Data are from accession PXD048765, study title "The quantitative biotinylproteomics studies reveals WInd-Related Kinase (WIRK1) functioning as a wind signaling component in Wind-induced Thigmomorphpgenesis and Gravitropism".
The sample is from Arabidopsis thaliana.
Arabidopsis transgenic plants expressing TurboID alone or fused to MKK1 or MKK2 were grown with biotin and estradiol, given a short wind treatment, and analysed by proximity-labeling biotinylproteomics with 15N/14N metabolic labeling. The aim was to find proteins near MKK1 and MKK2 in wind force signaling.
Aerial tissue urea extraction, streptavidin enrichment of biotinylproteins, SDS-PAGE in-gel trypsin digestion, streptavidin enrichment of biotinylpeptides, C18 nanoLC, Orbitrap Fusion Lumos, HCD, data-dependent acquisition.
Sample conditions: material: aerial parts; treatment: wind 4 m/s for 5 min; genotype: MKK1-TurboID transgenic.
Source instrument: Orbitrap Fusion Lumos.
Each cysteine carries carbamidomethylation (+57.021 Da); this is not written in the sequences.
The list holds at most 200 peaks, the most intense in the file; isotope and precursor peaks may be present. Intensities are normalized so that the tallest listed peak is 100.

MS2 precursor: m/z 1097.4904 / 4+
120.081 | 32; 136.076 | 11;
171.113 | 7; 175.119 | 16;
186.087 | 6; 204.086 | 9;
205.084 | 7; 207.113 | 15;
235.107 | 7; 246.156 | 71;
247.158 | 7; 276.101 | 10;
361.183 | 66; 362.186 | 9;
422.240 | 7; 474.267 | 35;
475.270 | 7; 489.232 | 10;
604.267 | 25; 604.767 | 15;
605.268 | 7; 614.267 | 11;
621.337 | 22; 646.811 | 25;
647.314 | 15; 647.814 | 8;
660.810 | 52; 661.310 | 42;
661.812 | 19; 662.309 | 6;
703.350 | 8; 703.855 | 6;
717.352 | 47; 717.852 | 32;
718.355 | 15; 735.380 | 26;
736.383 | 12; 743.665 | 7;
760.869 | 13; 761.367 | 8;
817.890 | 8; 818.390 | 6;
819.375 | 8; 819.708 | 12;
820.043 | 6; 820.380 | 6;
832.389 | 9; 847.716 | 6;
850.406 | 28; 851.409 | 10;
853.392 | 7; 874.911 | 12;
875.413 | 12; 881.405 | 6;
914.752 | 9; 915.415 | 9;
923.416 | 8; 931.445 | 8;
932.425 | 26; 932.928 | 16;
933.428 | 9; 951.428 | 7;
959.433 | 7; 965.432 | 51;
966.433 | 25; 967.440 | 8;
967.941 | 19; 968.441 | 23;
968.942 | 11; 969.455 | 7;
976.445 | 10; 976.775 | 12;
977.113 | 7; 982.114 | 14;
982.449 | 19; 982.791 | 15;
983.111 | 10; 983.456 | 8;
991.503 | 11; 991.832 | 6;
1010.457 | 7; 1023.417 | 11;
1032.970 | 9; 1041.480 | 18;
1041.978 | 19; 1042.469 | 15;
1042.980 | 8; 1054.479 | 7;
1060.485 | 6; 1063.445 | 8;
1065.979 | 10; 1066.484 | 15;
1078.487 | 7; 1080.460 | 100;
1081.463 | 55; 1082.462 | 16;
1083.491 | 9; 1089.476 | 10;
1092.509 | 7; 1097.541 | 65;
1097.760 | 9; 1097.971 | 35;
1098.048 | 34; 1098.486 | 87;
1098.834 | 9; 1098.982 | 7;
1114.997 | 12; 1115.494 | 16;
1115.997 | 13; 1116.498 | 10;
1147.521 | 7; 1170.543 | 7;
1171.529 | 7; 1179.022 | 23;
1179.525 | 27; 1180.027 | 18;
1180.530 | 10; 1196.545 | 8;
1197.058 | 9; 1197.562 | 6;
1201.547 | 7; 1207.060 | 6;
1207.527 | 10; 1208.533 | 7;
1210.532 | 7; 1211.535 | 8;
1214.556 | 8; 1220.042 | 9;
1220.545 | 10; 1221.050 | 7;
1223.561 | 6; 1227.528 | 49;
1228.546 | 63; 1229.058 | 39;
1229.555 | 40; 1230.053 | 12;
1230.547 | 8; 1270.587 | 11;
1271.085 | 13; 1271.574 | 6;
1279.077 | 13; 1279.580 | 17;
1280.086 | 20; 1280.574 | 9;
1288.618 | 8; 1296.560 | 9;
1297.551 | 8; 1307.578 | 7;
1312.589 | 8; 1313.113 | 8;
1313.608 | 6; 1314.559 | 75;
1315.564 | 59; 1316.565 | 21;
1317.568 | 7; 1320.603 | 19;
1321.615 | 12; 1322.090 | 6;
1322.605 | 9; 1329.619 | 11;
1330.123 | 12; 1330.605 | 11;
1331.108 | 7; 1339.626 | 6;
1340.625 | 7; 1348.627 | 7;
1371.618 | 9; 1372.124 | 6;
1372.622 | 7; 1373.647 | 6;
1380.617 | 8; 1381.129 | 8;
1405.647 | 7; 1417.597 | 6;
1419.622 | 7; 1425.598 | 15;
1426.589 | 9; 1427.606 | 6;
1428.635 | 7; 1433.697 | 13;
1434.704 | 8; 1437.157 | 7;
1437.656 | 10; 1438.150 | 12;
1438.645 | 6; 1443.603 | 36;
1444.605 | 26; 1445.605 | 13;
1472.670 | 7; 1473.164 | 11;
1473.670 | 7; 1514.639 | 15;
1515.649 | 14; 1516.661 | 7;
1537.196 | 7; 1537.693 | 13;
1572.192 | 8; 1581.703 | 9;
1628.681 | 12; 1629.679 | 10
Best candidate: SSDKEREVM[Oxidation]EIISNNDAFM[Oxidation]QVTTTNAESFDDDNFIDAR [99%]
Chemical formula: C181H280N50O73S2; Explained intensity: 71%; Bonds covered: 29 of 37; Protein: Protein ESSENTIAL FOR POTEXVIRUS ACCUMULATION 1 (EXA1, Q9FMM3); Species: Arabidopsis thaliana; Measured neutral mass: 4385.932 Da; Stretches of unproven order: S1-V8
Ion assignments: 175.119 y1 | 246.156 y2 | 361.183 y3 | 474.267 y4 | 621.337 y5 | 735.380 y6 | 850.406 y7 | 965.432 y8 | 1080.460 y9 | 1227.528 y10 | 614.267 y10 2+ | 1314.559 y11 | 1443.603 y12 | 1514.639 y13 | 1628.681 y14 | 931.445 b8 | 1078.487 b9 | 1207.527 b10 | 604.267 b10 2+ | 1320.603 b11 | 660.810 b11 2+ | 1433.697 b12 | 717.352 b12 2+ | 760.869 b13 2+ | 817.890 b14 2+ | 874.911 b15 2+ | 932.425 b16 2+ | 967.941 b17 2+ | 1041.480 b18 2+ | 1114.997 b19 2+ | 743.665 b19 3+ | 1179.022 b20 2+ | 819.375 b21 3+ | 1279.077 b22 2+ | 1437.157 b25 2+ | 1472.670 b26 2+ | 982.114 b26 3+ | 1537.196 b27 2+ | 1296.560 y11-H2O | 1425.598 y12-H2O | 1581.703 y28-H2O 2+ | 923.416 b16-H2O 2+ | 959.433 b17-NH3 2+ | 1032.970 b18-NH3 2+ | 1220.042 b21-NH3 2+ | 1371.618 b24-NH3 2+ | 1428.635 b25-NH3 2+ | 1572.192 b28-NH3 2+ | 1179.525 a10 | 186.087 internal-NA | 207.113 internal-SF-CO | 235.107 internal-SF | 276.101 internal-M[Oxidation]Q | 489.232 internal-VM[Oxidation]EI | 120.081 F immonium | 247.158 y2 iso1 | 362.186 y3 iso1 | 475.270 y4 iso1 | 604.767 b10 2+ iso1 | 605.268 b10 2+ iso2 | 661.310 b11 2+ iso1 | 661.812 b11 2+ iso2 | 662.309 b11 2+ iso3 | 717.852 b12 2+ iso1 | 718.355 b12 2+ iso2 | 736.383 y6 iso1 | 761.367 b13 2+ iso1 | 818.390 b14 2+ iso1 | 819.708 b21 3+ iso1 | 820.043 b21 3+ iso2 | 820.380 b21 3+ iso3 | 851.409 y7 iso1 | 875.413 b15 2+ iso1 | 932.928 b16 2+ iso1 | 933.428 b16 2+ iso2 | 966.433 y8 iso1 | 967.440 y8 iso2 | 968.441 b17 2+ iso1 | 968.942 b17 2+ iso2 | 969.455 b17 2+ iso3 | 982.449 b26 3+ iso1 | 982.791 b26 3+ iso2 | 983.111 b26 3+ iso3 | 1041.978 b18 2+ iso1 | 1042.469 b18 2+ iso2 | 1042.980 b18 2+ iso3 | 1081.463 y9 iso1 | 1082.462 y9 iso2 | 1115.494 b19 2+ iso1 | 1115.997 b19 2+ iso2 | 1116.498 b19 2+ iso3 | 1180.530 a10 iso1 | 1208.533 b10 iso1 | 1220.545 b21-NH3 2+ iso1 | 1221.050 b21-NH3 2+ iso2 | 1228.546 y10 iso1 | 1229.555 y10 iso2 | 1230.547 y10 iso3 | 1279.580 b22 2+ iso1 | 1280.086 b22 2+ iso2 | 1280.574 b22 2+ iso3 | 1297.551 y11-H2O iso1 | 1315.564 y11 iso1 | 1316.565 y11 iso2 | 1317.568 y11 iso3 | 1321.615 b11 iso1 | 1322.605 b11 iso2 | 1372.124 b24-NH3 2+ iso1 | 1372.622 b24-NH3 2+ iso2 | 1426.589 y12-H2O iso1 | 1427.606 y12-H2O iso2 | 1434.704 b12 iso1 | 1437.656 b25 2+ iso1 | 1438.150 b25 2+ iso2 | 1438.645 b25 2+ iso3 | 1444.605 y12 iso1 | 1445.605 y12 iso2 | 1473.164 b26 2+ iso1 | 1473.670 b26 2+ iso2 | 1515.649 y13 iso1 | 1516.661 y13 iso2 | 1537.693 b27 2+ iso1 | 1629.679 y14 iso1